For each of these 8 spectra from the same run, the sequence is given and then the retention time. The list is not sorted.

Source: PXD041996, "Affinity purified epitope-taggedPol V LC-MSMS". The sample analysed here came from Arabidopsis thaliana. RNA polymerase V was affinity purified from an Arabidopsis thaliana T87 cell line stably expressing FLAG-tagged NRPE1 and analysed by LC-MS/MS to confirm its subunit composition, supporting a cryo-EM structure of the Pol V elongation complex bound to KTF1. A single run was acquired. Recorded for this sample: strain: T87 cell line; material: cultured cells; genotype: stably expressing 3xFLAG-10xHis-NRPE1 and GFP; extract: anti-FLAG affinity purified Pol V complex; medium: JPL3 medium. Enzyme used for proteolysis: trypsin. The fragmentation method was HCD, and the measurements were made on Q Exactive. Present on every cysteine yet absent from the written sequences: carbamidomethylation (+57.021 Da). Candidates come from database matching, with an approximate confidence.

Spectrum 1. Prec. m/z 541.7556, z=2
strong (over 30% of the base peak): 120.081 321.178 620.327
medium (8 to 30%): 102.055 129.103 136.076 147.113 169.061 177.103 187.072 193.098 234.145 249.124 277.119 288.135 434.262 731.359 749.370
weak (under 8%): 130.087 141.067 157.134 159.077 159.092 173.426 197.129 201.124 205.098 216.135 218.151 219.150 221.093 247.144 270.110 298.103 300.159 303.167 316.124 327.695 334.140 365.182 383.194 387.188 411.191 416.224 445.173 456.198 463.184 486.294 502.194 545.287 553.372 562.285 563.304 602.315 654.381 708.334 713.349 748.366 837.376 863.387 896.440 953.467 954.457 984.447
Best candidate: EGFEGEISSK (99%)
Assigned peaks: 147.113 (y1), 234.145 (y2), 321.178 (y3), 434.262 (y4), 563.304 (y5), 620.327 (y6), 749.370 (y7), 896.440 (y8), 953.467 (y9), 187.072 (b2), 334.140 (b3), 463.184 (b4), 129.103 (y1-H2O), 130.087 (y1-NH3), 216.135 (y2-H2O), 303.167 (y3-H2O), 602.315 (y6-H2O), 731.359 (y7-H2O), 169.061 (b2-H2O), 445.173 (b4-H2O), 502.194 (b5-H2O), 102.055 (a1), 159.077 (a2), 177.103 (int(GF-CO)), 201.124 (int(IS)), 205.098 (int(GF)), 249.124 (int(FE-CO)), 277.119 (int(FE)), 300.159 (int(GEI)), 387.188 (int(GEIS)), 120.081 (immonium F)
Another precursor seems to contribute: VFEYEGSPR (2+), giving 247.144 (b2), 416.224 (y4), 708.334 (y6), 837.376 (y7), 984.447 (y8)
Retention time: 14.2 min

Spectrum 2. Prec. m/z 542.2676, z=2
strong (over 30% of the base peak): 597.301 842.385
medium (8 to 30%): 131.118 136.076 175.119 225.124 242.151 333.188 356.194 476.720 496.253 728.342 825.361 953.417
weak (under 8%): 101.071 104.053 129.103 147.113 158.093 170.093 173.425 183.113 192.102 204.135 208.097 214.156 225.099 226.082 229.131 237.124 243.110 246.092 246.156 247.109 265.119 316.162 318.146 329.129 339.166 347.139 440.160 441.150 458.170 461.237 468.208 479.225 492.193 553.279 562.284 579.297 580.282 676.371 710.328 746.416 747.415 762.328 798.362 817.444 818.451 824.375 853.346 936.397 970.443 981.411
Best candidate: LQNMTYSAR (99%)
Assigned peaks: 175.119 (y1), 246.156 (y2), 333.188 (y3), 496.253 (y4), 597.301 (y5), 728.342 (y6), 842.385 (y7), 970.443 (y8), 242.151 (b2), 356.194 (b3), 158.093 (y1-NH3), 229.131 (y2-NH3), 316.162 (y3-NH3), 479.225 (y4-NH3), 710.328 (y6-H2O), 824.375 (y7-H2O), 825.361 (y7-NH3), 953.417 (y8-NH3), 476.720 (y8-H2O++), 225.124 (b2-NH3), 339.166 (b3-NH3), 214.156 (a2), 237.124 (int(TY-CO)), 243.110 (int(QN)), 246.092 (int(NM)), 247.109 (int(TY-H2O)), 265.119 (int(TY)), 329.129 (int(NMT-H2O)), 347.139 (int(NMT)), 101.071 (immonium Q), 104.053 (immonium M), 136.076 (immonium Y)
Retention time: 11.6 min

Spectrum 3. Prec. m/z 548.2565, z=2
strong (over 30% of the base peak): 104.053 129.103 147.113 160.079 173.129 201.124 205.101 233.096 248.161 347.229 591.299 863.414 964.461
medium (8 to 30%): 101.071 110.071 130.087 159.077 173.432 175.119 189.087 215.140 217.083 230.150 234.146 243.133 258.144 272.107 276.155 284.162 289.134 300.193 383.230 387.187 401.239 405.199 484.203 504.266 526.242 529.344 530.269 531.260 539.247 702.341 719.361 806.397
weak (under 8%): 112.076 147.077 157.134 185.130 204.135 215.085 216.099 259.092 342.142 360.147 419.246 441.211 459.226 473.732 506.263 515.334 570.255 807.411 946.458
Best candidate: MTGSQSVEEK (99%)
Assigned peaks: 147.113 (y1), 276.155 (y2), 405.199 (y3), 504.266 (y4), 591.299 (y5), 719.361 (y6), 806.397 (y7), 863.414 (y8), 964.461 (y9), 233.096 (b2), 129.103 (y1-H2O), 130.087 (y1-NH3), 258.144 (y2-H2O), 387.187 (y3-H2O), 946.458 (y9-H2O), 473.732 (y9-H2O++), 215.085 (b2-H2O), 272.107 (b3-H2O), 205.101 (a2), 539.247 (precursor-H2O++), 159.077 (int(TG)), 216.099 (int(SQ)), 259.092 (int(EE)), 101.071 (immonium Q), 104.053 (immonium M)
Retention time: 7.1 min

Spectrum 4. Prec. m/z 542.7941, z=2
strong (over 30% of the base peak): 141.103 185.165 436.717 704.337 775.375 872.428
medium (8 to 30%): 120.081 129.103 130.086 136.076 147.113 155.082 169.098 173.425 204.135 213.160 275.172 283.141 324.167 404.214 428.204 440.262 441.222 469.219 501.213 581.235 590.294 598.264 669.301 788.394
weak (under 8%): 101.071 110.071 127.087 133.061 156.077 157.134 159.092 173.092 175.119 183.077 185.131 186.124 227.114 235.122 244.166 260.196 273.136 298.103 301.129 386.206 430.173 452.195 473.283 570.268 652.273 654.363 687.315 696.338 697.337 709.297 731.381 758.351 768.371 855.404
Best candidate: VLPANWEAGK (99%)
Assigned peaks: 147.113 (y1), 204.135 (y2), 275.172 (y3), 404.214 (y4), 590.294 (y5), 704.337 (y6), 775.375 (y7), 872.428 (y8), 436.717 (y8++), 213.160 (b2), 129.103 (y1-H2O), 130.086 (y1-NH3), 186.124 (y2-H2O), 386.206 (y4-H2O), 687.315 (y6-NH3), 758.351 (y7-NH3), 855.404 (y8-NH3), 428.204 (y8-NH3++), 185.165 (a2), 141.103 (int(PA-CO)), 169.098 (int(PA)), 273.136 (int(NW-CO)), 283.141 (int(PAN)), 301.129 (int(NW)), 430.173 (int(NWE)), 469.219 (int(PANW)), 501.213 (int(ANWE)), 598.264 (int(PANWE)), 669.301 (int(PANWEA)), 159.092 (immonium W)
Retention time: 17.3 min

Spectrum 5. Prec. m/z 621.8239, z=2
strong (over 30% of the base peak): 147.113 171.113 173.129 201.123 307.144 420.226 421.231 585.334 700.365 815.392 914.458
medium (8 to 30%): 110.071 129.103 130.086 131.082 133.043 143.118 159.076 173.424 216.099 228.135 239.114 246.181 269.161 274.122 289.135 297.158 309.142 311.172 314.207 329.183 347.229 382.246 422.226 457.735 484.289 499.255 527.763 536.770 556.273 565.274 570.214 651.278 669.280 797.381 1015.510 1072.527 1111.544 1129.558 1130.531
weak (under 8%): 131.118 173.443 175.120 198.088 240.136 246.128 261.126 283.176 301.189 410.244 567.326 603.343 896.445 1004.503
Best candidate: LGGTVDDTHTVK (99%)
Assigned peaks: 147.113 (y1), 246.181 (y2), 347.229 (y3), 484.289 (y4), 585.334 (y5), 700.365 (y6), 815.392 (y7), 914.458 (y8), 457.735 (y8++), 1015.510 (y9), 1072.527 (y10), 536.770 (y10++), 1129.558 (y11), 565.274 (y11++), 171.113 (b2), 228.135 (b3), 329.183 (b4), 129.103 (y1-H2O), 130.086 (y1-NH3), 567.326 (y5-H2O), 797.381 (y7-H2O), 896.445 (y8-H2O), 499.255 (y9-H2O++), 527.763 (y10-H2O++), 1111.544 (y11-H2O), 556.273 (y11-H2O++), 311.172 (b4-H2O), 410.244 (b5-H2O), 143.118 (a2), 301.189 (a4), 131.082 (int(GT-CO)), 159.076 (int(GT)), 173.129 (int(TV-CO)), 198.088 (int(GGT-H2O)), 201.123 (int(TV)), 216.099 (int(GGT)), 239.114 (int(TH)), 110.071 (immonium H)
Retention time: 9.3 min

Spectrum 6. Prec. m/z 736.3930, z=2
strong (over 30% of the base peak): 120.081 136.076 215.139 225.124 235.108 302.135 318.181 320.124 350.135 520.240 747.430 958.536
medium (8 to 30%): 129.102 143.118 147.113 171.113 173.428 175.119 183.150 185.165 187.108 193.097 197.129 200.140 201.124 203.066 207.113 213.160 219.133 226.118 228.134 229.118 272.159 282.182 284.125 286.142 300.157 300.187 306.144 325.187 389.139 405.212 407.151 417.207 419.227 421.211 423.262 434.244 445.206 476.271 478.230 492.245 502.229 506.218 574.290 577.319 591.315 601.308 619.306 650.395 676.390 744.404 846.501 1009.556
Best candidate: ELGYYVAVTTLDK (99%)
Assigned peaks: 147.113 (y1), 476.271 (y4), 577.319 (y5), 676.390 (y6), 747.430 (y7), 846.501 (y8), 1009.556 (y9), 300.157 (b3), 129.102 (y1-H2O), 225.124 (b2-H2O), 445.206 (b4-H2O), 215.139 (a2), 272.159 (a3), 136.076 (immonium Y)
Retention time: 31.0 min

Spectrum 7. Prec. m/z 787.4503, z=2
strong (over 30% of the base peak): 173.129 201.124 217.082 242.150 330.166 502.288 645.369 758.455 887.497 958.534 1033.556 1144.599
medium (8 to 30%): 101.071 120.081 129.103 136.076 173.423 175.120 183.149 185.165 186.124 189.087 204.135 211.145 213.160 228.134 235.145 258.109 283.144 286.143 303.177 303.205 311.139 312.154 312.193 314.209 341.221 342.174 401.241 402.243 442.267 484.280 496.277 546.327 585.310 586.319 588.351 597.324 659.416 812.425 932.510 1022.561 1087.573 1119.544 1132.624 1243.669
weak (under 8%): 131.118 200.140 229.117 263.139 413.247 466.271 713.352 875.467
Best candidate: TVIQVTGSEIGSVVGK (90%)
Assigned peaks: 204.135 (y2), 303.205 (y3), 546.327 (y6), 659.416 (y7), 932.510 (y10), 1033.556 (y11), 1132.624 (y12), 201.124 (b2), 314.209 (b3), 442.267 (b4), 129.103 (y1-H2O), 186.124 (y2-H2O), 173.129 (a2), 312.154 (int(SEI-H2O)), 330.166 (int(SEI)), 341.221 (int(VIQ)), 101.071 (immonium Q)
Retention time: 28.8 min

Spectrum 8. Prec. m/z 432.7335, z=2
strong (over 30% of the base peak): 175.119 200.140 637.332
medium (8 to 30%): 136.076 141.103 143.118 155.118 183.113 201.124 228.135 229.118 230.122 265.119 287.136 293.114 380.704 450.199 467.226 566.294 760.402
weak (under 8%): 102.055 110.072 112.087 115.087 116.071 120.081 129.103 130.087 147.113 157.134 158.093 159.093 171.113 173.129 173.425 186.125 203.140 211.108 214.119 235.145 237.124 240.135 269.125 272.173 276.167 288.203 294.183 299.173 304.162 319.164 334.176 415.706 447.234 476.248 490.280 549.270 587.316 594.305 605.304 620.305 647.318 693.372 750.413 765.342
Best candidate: NIAVYER (99%)
Assigned peaks: 175.119 (y1), 304.162 (y2), 467.226 (y3), 566.294 (y4), 637.332 (y5), 750.413 (y6), 228.135 (b2), 299.173 (b3), 158.093 (y1-NH3), 287.136 (y2-NH3), 450.199 (y3-NH3), 549.270 (y4-NH3), 620.305 (y5-NH3), 211.108 (b2-NH3), 200.140 (a2), 143.118 (int(AV-CO)), 171.113 (int(AV)), 265.119 (int(YE-CO)), 293.114 (int(YE)), 334.176 (int(AVY)), 102.055 (immonium E), 112.087 (immonium R-NH3), 136.076 (immonium Y)
Retention time: 12.2 min